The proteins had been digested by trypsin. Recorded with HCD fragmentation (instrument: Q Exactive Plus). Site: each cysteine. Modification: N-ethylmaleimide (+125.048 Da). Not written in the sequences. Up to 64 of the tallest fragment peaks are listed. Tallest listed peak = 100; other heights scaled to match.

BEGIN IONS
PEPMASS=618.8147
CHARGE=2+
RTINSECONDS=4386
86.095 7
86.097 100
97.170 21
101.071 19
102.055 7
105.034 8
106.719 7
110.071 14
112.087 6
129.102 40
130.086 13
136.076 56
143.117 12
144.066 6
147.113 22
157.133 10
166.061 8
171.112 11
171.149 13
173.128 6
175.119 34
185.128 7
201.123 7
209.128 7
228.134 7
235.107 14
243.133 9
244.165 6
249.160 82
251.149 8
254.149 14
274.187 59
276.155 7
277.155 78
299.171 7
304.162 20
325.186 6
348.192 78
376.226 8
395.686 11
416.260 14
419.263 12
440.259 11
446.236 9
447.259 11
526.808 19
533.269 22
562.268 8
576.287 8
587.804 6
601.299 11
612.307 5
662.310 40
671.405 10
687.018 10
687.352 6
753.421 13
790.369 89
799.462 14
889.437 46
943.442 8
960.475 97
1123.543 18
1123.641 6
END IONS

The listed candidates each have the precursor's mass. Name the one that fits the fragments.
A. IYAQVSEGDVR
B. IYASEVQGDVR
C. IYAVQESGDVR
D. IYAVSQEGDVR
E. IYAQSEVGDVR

C, namely IYAVQESGDVR. How many b and y ions does each candidate match? 10 for A, 9 for B, 14 for C, 12 for D and 9 for E.

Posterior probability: 0.99
Peaks accounted for:
  86.097 imm. L/I
  960.475 y9
  790.369 y7
  249.160 a2
  277.155 b2
  348.192 b3
  274.187 y2
  136.076 imm. Y
  889.437 y8
  662.310 y6
  175.119 y1
  533.269 y5
  101.071 imm. Q
  1123.543 y10
  235.107 internal YA
  419.263 a4
  143.117 internal AV-CO
  171.112 internal AV
  395.686 y7^2
  447.259 b4
  446.236 y4
  562.268 y10^2
  943.442 y9-NH3
  102.055 imm. E
  299.171 internal AVQ
  228.134 internal VQ
  112.087 imm. R-NH3